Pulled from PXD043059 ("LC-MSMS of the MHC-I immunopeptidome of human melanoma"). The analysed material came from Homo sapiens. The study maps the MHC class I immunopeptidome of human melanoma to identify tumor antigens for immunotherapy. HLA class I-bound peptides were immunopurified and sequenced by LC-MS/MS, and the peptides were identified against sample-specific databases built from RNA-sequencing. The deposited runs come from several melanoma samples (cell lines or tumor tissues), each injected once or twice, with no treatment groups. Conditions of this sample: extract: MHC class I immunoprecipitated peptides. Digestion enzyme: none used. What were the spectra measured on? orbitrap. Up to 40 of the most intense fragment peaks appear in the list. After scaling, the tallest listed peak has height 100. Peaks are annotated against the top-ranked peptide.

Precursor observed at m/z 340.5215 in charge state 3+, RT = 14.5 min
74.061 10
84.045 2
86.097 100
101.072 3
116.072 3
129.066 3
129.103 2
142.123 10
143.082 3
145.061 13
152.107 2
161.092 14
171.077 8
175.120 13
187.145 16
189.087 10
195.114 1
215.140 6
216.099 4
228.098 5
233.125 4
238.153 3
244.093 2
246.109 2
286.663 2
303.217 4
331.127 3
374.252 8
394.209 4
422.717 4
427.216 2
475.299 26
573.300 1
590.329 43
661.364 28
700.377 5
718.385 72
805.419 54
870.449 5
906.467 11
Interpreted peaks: 74.061 -> immonium T | 86.097 -> immonium L/I | 101.072 -> int GA-CO | 129.066 -> int GA | 145.061 -> int SG | 161.092 -> int TS-CO | 171.077 -> int TS-H2O | 175.120 -> y1 | 187.145 -> a2 | 189.087 -> int TS | 215.140 -> b2 | 216.099 -> int SGA | 228.098 -> int TSG-H2O | 238.153 -> y4²⁺ | 244.093 -> int GAD | 246.109 -> int TSG | 286.663 -> y5-H2O²⁺ | 303.217 -> y2 | 331.127 -> int SGAD | 374.252 -> y3 | 394.209 -> y8-H2O²⁺ | 475.299 -> y4 | 573.300 -> y5-NH3 | 590.329 -> y5 | 661.364 -> y6 | 700.377 -> y7-H2O | 718.385 -> y7 | 805.419 -> y8 | 906.467 -> y9
Candidates, best first:
  ITSGADTAKR (confident, 99%)
Mods: none | Molecular formula: C41H74N14O16 | Precursor mass error: +1.9 ppm | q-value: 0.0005 | Protein's organism: Homo sapiens | Observed mass: 1018.543 Da